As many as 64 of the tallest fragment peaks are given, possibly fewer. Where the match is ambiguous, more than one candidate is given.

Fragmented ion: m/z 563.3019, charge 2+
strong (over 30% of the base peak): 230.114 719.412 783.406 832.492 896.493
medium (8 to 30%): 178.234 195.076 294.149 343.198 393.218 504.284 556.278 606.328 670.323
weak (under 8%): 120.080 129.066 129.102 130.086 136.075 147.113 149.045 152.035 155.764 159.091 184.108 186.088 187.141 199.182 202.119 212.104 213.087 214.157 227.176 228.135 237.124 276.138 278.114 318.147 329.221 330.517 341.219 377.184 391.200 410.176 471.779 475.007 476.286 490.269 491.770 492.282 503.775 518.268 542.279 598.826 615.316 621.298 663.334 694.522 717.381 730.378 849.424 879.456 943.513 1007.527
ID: TQIINYVM(ox)K [99%]
Mods: oxidation on M8
Chemical formula: C50H84N12O15S
Calculated mass: 1124.5900 Da
Precursor error: -0.7 ppm
Share of listed intensity explained: 83%
Backbone bonds with an ion: 7 of 8
Measured neutral mass: 1124.589 Da
Residues the ladder does not order: T1-Q2
Peak assignments: 147.113: y1 +K; 294.149: y2 +M(ox); 393.218: y3 +V; 556.278: y4 +Y; 670.323: y5 +N; 783.406: y6 +I; 896.493: y7 +I; 230.114: b2 +TQ; 343.198: b3 +I; 129.102: y1-18; 130.086: y1-17; 276.138: y2-18; 329.221: y3-64; 492.282: y4-64; 606.328: y5-64; 719.412: y6-64; 832.492: y7-64; 879.456: y7-17; 1007.527: y8-17; 212.104: b2-18; 213.087: b2-17; 202.119: a2; 199.182: internal II-28; 227.176: internal II; 228.135: internal IN; 278.114: internal NY; 341.219: internal IIN; 377.184: internal NYV; 391.200: internal INY; 410.176: internal YVM(ox); 490.269: internal INYV; 504.284: internal IINY; 136.075: Y immonium

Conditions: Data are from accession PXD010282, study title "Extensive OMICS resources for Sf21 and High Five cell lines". Species in the dataset: Spodoptera frugiperda and Trichoplusia ni. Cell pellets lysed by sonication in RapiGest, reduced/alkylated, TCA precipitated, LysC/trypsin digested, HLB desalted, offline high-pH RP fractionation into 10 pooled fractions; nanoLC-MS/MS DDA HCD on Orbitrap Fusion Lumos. The sample: strain: High Five; material: cells; extract: tryptic peptides, high pH reversed-phase prefractionated; method: MaxQuant Andromeda peak list, HCD FTMS. Digestion protease: trypsin. These are deconvoluted peaks, so an ion of higher charge, the precursor included, can appear at its 1+ m/z.